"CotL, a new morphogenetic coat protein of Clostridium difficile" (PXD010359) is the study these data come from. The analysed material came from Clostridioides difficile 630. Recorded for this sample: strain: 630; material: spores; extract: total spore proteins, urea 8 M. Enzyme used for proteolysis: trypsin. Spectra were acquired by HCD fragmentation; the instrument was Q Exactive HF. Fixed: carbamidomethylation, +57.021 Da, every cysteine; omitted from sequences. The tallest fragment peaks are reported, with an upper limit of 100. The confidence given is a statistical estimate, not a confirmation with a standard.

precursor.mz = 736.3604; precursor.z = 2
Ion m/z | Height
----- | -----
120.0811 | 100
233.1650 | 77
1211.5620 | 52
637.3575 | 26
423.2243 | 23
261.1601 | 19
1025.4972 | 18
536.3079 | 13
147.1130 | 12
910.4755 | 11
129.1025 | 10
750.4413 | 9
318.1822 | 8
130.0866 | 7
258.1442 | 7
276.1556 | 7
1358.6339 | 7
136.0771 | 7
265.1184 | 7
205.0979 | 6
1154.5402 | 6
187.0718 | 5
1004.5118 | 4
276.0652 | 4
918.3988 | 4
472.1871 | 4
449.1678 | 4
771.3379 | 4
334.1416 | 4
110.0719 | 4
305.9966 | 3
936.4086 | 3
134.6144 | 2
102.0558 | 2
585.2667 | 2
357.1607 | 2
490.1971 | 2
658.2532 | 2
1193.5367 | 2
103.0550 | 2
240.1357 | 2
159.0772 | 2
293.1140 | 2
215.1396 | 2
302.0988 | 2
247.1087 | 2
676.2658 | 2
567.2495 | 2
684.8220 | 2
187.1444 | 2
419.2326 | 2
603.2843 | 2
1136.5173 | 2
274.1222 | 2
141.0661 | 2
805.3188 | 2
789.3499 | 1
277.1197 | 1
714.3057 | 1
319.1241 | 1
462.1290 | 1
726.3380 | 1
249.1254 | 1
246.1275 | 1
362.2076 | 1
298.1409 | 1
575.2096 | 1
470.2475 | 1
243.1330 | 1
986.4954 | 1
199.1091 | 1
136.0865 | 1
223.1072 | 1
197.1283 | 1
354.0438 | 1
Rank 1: LFGEDCITLFEK (99%)
Mods: only the fixed ones | Calculated mass: 1470.7065 Da | Precursor error: -0.1 ppm | Matched intensity: 85% | Backbone bonds with an ion: 11 of 11 | Observed mass: 1470.706 Da
Peak annotations:
imm(E)	102.0558
imm(F)	120.0811
y1-H2O	129.1025
y1-NH3	130.0866
y1	147.1130
internal-GE-CO	159.0772
internal-GE	187.0718
internal-IT-CO	187.1444
internal-IT-H2O	197.1283
internal-FG	205.0979
internal-IT	215.1396
a2	233.1650
internal-CI-CO	246.1275
internal-FE-CO	249.1254
y2-H2O	258.1442
b2	261.1601
internal-CI	274.1222
internal-DC	276.0652
y2	276.1556
internal-FE	277.1197
internal-GED	302.0988
b3	318.1822
internal-FGE	334.1416
internal-TLF	362.2076
y3	423.2243
internal-FGED	449.1678
internal-GEDC	462.1290
internal-DCIT	490.1971
y4	536.3079
y5	637.3575
y6	750.4413
y7	910.4755
b8-H2O	918.3988
b8	936.4086
y8	1025.4972
y9	1154.5402
y10	1211.5620
y11	1358.6339